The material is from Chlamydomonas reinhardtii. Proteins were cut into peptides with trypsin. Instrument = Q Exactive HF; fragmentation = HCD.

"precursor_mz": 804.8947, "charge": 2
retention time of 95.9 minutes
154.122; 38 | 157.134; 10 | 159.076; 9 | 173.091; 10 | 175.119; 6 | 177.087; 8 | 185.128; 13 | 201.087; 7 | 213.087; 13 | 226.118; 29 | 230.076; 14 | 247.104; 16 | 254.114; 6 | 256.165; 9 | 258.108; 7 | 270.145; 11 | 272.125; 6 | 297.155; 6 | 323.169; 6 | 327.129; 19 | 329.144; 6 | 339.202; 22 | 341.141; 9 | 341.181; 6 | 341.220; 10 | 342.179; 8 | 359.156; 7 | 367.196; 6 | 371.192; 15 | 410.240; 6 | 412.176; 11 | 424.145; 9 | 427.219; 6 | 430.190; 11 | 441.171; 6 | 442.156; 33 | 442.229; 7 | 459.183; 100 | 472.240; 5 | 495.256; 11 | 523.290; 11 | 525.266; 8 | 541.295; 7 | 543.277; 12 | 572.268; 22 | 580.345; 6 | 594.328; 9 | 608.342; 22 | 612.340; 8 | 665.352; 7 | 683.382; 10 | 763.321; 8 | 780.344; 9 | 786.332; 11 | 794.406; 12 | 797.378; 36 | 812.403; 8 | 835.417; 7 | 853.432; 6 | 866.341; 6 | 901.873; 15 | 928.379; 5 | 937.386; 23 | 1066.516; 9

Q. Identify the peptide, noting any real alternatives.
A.
1) AIADATPTAPQLPDNN | 0.99

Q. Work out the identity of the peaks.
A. 247.10 -> y2, 459.18 -> y4, 572.27 -> y5, 797.38 -> y7, 1066.52 -> y10, 185.13 -> b2, 256.17 -> b3, 371.19 -> b4, 442.23 -> b5, 543.28 -> b6, 230.08 -> y2-17, 441.17 -> y4-18, 442.16 -> y4-17, 780.34 -> y7-17, 525.27 -> b6-18, 794.41 -> b9-18, 157.13 -> a2, 173.09 -> int. AT, 213.09 -> int. PD, 226.12 -> int. PQ, 258.11 -> int. ADA, 270.15 -> int. ATP, 297.16 -> int. APQ, 327.13 -> int. PDN, 339.20 -> int. PQL, 359.16 -> int. ADAT, 367.20 -> int. PTAP, 410.24 -> int. APQL, 495.26 -> int. PTAPQ, 608.34 -> int. PTAPQL

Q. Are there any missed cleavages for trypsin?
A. No missed sites.